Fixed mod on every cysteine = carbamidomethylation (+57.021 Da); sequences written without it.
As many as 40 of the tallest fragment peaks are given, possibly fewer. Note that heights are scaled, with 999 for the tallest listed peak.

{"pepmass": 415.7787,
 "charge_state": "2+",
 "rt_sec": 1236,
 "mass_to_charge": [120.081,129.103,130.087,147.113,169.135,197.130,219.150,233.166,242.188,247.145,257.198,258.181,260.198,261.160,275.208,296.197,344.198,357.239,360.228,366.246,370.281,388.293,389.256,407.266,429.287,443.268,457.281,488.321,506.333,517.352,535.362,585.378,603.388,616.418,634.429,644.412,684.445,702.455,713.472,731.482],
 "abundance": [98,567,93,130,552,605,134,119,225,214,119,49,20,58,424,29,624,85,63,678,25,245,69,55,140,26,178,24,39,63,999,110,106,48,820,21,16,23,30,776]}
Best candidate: VPVFLKK
Probability correct: 99%
Alternative assignments: none in contention
Chemical formula: C42H71N9O8; Monoisotopic mass: 829.5426 Da; Mass error: +0.3 ppm; Matched intensity: 94%; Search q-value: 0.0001
Fragment assignments: imm F 120.08, y1-H2O 129.10, y1-NH3 130.09, y1 147.11, a2 169.14, b2 197.13, int. VF-CO 219.15, int. FL-CO 233.17, int. LK 242.19, int. VF 247.15, y2-H2O 257.20, y2-NH3 258.18, int. FL 261.16, y2 275.21, b3 296.20, int. PVF 344.20, int. VFL 360.23, y6++ 366.25, y3-H2O 370.28, y3 388.29, int. FLK 389.26, p-NH3++ 407.27, b4 443.27, int. PVFL 457.28, int. VFLK 488.32, y4-H2O 517.35, y4 535.36, int. PVFLK 585.38, y5 634.43, b6 684.45, y6 731.48

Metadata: Source organism: Oryctolagus cuniculus. The sample: strain: paternal line R; material: seminal plasma; extract: 1D SDS-PAGE gel slices, in-gel trypsin digest. The digesting enzyme was trypsin. Note that the instrument was TripleTOF 5600.